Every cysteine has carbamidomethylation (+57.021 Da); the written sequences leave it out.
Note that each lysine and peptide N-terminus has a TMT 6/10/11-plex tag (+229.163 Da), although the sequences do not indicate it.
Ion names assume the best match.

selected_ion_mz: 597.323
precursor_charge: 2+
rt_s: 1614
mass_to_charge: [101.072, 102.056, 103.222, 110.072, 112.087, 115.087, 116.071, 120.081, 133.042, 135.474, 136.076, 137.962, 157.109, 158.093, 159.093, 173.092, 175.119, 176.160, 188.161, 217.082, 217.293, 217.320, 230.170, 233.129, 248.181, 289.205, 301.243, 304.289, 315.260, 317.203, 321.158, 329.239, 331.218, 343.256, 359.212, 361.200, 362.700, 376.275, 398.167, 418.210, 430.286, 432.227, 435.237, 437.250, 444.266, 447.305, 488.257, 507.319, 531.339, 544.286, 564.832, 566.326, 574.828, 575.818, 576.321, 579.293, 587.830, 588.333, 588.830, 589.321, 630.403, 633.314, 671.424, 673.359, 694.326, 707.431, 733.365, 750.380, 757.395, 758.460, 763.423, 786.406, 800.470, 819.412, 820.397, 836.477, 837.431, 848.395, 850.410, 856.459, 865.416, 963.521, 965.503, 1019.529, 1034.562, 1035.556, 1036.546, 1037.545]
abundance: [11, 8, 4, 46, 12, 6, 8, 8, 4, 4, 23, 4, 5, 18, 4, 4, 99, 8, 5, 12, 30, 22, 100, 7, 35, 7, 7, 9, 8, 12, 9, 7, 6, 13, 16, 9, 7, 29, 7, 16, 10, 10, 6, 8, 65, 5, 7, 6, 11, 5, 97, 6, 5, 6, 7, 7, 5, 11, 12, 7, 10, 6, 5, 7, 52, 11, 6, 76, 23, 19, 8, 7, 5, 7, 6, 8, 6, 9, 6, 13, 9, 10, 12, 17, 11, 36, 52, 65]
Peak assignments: y1 (175.119) | y3 (437.250) | y6 (750.380) | y7 (865.416) | b1 (329.239) | b2 (444.266) | b5 (757.395) | b6 (856.459) | b7 (1019.529) | y1-H2O (157.109) | y1-NH3 (158.093) | y2-NH3 (321.158) | a1 (301.243) | immonium E (102.056) | immonium R-NH3 (112.087) | immonium Y (136.076) | cleaved tag (230.170)
Possible sequences: {"VDPSEVYR": "good"}
Calculated mass: 1192.6291 Da | Explained intensity: 35% | Source protein: ATP-binding cassette sub-family A member 2 (Abca2, Q9ESR9) | Position in protein: 184-191 | Species: Rattus norvegicus

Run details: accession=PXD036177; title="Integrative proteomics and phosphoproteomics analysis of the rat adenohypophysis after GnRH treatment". The sample under study is from Rattus norvegicus. Experimental condition: material: adenohypophysis; multiplexed conditions: negative control and GnRH (gonadorelin) treated. The peptides result from digestion with trypsin. Fragmentation: HCD; instrument: Q Exactive HF.